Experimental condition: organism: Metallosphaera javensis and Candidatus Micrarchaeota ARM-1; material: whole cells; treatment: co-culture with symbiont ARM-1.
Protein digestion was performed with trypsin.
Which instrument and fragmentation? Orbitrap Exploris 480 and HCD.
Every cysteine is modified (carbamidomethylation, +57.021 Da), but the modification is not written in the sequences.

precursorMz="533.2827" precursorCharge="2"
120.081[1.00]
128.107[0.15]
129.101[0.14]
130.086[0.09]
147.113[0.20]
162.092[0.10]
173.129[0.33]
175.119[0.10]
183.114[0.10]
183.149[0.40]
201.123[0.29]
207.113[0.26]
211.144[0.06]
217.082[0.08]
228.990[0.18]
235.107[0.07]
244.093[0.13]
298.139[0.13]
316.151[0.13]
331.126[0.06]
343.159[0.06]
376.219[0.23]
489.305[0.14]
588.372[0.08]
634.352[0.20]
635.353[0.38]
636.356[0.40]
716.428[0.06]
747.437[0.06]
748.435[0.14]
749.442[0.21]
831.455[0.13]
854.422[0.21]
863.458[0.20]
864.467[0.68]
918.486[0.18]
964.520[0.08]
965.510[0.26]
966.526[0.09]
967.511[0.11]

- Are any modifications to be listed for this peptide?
  Nope.

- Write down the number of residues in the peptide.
  9 residues long.

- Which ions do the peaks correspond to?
  m/z 147.113: y1+ +K
m/z 376.219: y3+ +TQ
m/z 489.305: y4+ +I
m/z 588.372: y5+ +V
m/z 716.428: y6+ +Q
m/z 831.455: y7+ +D
m/z 918.486: y8+ +S
m/z 235.107: b2+ +FS
m/z 129.101: y1-H2O+
m/z 130.086: y1-NH3+
m/z 207.113: a2+
m/z 331.126: int. SDQ
m/z 343.159: int. DQV
m/z 120.081: F immonium

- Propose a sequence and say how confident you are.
  - FSDQVITQK	99%

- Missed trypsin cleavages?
  No site was missed.

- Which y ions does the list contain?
  y1, y3, y4, y5, y6, y7 and y8.

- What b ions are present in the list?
  b2.

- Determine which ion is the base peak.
  For m/z 120.081, the assignment is F immonium: the immonium ion of phenylalanine.